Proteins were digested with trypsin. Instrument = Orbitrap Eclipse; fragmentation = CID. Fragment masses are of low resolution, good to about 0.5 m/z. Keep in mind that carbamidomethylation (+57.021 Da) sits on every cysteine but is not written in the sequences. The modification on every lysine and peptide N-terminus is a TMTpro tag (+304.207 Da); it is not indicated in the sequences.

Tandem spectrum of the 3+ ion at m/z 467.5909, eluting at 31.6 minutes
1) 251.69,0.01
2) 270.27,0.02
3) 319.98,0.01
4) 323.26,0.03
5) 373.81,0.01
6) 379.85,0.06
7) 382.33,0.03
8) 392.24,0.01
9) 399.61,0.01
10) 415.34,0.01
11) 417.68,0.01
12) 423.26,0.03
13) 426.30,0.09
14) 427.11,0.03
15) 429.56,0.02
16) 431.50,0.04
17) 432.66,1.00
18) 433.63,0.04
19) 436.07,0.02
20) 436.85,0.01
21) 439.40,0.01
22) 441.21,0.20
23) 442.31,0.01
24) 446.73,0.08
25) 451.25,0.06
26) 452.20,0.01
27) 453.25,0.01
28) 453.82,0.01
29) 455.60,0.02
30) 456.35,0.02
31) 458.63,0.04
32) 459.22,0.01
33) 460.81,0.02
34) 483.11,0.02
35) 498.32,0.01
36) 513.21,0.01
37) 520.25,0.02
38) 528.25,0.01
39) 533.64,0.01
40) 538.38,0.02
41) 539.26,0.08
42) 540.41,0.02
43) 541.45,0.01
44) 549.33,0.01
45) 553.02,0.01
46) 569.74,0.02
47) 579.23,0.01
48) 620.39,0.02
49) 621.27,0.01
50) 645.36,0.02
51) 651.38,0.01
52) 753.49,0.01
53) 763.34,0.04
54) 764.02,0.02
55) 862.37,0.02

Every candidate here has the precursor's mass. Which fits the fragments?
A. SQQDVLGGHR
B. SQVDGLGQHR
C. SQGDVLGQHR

The answer is A. b and y ions matched: 10 for A, 3 for B and 3 for C.

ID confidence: confident
Peaks accounted for: {"y4": 426.30, "y4 13C": 427.11, "y8-H2O(2+) or y8-NH3(2+)": 432.66, "y8(2+)": 441.21, "b2": 520.25, "y5": 539.26, "y5 13C": 540.41, "b4": 763.34}